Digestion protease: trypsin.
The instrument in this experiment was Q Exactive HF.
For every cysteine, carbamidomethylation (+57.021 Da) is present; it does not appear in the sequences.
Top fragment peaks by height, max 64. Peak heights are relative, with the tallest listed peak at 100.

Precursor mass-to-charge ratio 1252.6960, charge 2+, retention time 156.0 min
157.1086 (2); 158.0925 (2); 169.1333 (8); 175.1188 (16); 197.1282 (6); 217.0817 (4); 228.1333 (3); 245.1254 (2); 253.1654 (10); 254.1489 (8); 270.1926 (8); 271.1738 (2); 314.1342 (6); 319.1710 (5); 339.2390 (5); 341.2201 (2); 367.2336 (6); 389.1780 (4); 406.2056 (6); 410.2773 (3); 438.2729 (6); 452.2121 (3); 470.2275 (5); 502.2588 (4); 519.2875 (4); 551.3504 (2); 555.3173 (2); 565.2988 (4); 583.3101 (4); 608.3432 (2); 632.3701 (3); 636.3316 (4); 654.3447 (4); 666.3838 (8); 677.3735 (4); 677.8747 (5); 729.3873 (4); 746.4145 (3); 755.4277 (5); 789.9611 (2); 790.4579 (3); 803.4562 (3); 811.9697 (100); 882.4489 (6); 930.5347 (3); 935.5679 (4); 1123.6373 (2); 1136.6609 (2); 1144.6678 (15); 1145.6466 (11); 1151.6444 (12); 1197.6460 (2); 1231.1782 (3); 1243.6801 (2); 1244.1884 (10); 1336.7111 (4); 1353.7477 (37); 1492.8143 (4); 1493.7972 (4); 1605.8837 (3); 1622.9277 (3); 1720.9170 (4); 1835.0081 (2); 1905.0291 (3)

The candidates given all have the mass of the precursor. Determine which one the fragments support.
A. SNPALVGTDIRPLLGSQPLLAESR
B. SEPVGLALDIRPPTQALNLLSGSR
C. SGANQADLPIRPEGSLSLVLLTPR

B, i.e. SEPVGLALDIRPPTQALNLLSGSR.

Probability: 99%
Peak labels: y15(2+) = 811.9697, y13 = 1353.7477, y1 = 175.1188, y22(2+) = 1144.6678, b11 = 1151.6444, precursor-NH3(2+) = 1244.1884, PVG internal = 254.1489, PV-CO internal = 169.1333, IR internal = 270.1926, PV internal = 197.1282, b3 = 314.1342, y4 = 406.2056, PVGLA internal = 438.2729, PVGL internal = 367.2336, b9 = 882.4489, y13(2+) isotope = 677.8747, y14(2+) = 755.4277, y3 = 319.1710, b5 = 470.2275, b7-H2O = 636.3316, b7 = 654.3447, b6-H2O = 565.2988, y16-NH3 = 1720.9170, y13-NH3 = 1336.7111, b6 = 583.3101, y4-NH3 = 389.1780, y13(2+) = 677.3735, y14-NH3 = 1492.8143, y7-NH3 = 729.3873, y5-NH3 = 502.2588, b2 = 217.0817, y5 = 519.2875, y7 = 746.4145, y6 = 632.3701, y15-NH3(2+) = 803.4562, y15 = 1622.9277, LN internal = 228.1333, y9 = 930.5347, b5-H2O = 452.2121, PVGLAL internal = 551.3504, y1-NH3 = 158.0925, PPTQAL internal = 608.3432, a6 = 555.3173, LNL internal = 341.2201, y1-H2O = 157.1086, y2-NH3 = 245.1254, precursor-H2O(2+) = 1243.6801